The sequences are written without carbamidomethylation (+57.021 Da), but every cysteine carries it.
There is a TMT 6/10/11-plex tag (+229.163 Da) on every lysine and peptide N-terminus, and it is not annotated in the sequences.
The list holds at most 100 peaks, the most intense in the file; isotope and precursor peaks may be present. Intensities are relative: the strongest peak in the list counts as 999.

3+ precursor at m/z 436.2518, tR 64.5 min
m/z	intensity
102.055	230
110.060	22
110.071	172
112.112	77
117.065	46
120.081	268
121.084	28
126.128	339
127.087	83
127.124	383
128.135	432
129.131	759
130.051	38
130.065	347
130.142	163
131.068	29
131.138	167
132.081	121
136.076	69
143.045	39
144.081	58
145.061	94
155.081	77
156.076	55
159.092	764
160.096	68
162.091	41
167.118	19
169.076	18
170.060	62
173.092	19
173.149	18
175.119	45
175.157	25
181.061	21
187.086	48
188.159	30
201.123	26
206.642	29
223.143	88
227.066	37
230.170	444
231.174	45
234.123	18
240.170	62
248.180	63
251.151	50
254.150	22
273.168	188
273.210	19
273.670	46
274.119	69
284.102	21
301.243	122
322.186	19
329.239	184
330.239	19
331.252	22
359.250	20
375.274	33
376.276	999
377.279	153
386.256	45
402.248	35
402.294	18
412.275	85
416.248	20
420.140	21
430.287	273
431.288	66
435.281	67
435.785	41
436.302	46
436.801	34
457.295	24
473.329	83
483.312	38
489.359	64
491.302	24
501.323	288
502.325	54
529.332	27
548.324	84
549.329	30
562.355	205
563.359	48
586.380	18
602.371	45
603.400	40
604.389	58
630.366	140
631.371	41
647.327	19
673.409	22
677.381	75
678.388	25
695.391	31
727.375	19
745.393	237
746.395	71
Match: VTAEDWK
Match confidence: confident, 99%
Modifications: only the fixed ones | Error: +0.1 ppm | Explained intensity: 70% | Bonds covered: 6 of 6 | Stretches of unproven order: none
Peaks accounted for: 376.276 y1, 562.355 y2, 677.381 y3, 329.239 b1, 430.287 b2, 501.323 b3, 630.366 b4, 745.393 b5, 359.250 y1-NH3, 273.168 y2-NH3²⁺, 412.275 b2-H2O, 483.312 b3-H2O, 727.375 b5-H2O, 301.243 a1, 402.294 a2, 473.329 a3, 602.371 a4, 155.081 TA-H2O internal, 173.092 TA internal, 102.055 E immonium, 159.092 W immonium, 230.170 tag ion, 126.128 tag reporter, 127.124 tag reporter, 128.135 tag reporter, 129.131 tag reporter, 130.142 tag reporter, 131.138 tag reporter, 160.096 W immonium 13C, 231.174 tag ion 13C, 273.670 y2-NH3²⁺ 13C, 330.239 b1 13C, 377.279 y1 13C, 431.288 b2 13C, 502.325 b3 13C, 563.359 y2 13C, 631.371 b4 13C, 678.388 y3 13C, 746.395 b5 13C

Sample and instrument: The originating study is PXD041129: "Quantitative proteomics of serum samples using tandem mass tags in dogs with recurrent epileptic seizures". This one is from Canis lupus. Sample conditions: material: serum. Digestion enzyme: trypsin. The peptides were measured on Q Exactive.